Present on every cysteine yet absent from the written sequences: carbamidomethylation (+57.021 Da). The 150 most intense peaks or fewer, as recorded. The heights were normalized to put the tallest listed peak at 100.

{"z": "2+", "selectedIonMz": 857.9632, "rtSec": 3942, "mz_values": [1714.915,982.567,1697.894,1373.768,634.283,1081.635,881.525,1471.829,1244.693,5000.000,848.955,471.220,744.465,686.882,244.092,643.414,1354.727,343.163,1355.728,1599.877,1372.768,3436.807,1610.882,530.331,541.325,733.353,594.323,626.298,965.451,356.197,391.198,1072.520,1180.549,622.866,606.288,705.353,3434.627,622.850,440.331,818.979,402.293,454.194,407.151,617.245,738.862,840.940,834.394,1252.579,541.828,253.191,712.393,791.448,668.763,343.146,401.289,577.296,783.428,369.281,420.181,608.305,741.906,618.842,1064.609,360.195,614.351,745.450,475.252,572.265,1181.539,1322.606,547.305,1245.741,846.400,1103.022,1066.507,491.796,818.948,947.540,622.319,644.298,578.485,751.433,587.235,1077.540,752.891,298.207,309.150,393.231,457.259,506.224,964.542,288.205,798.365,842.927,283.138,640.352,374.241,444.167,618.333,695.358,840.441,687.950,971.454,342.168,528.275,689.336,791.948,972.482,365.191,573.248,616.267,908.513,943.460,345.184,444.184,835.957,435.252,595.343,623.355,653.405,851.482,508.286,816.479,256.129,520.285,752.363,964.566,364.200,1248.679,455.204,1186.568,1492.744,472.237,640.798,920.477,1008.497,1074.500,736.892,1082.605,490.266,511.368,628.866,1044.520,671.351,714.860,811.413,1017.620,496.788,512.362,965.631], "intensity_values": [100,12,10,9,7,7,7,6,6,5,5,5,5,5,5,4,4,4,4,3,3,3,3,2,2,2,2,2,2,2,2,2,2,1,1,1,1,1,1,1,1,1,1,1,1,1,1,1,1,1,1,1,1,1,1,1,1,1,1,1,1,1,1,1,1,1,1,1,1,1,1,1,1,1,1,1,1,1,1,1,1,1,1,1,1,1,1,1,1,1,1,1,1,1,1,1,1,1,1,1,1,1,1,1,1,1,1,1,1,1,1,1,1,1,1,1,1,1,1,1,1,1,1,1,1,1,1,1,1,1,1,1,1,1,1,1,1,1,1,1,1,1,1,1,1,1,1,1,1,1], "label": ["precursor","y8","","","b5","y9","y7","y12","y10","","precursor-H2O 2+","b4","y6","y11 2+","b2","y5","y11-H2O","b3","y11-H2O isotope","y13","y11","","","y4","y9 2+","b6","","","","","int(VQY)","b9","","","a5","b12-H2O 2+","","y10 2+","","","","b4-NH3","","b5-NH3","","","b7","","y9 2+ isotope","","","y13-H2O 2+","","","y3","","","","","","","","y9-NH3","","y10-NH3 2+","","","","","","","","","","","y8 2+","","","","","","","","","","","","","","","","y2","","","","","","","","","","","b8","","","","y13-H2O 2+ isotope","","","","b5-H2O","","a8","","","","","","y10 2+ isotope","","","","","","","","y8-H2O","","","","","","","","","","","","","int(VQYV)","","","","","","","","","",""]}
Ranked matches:
1. DQVQYVTHTIELIR	99%
Modified residues: none | Molecular formula: C76H123N21O24 | Matched intensity: 69% | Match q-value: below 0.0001

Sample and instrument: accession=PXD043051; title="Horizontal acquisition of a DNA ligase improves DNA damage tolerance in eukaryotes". Species sampled: Adineta vaga. Enzyme: trypsin. Data were collected on timsTOF Pro.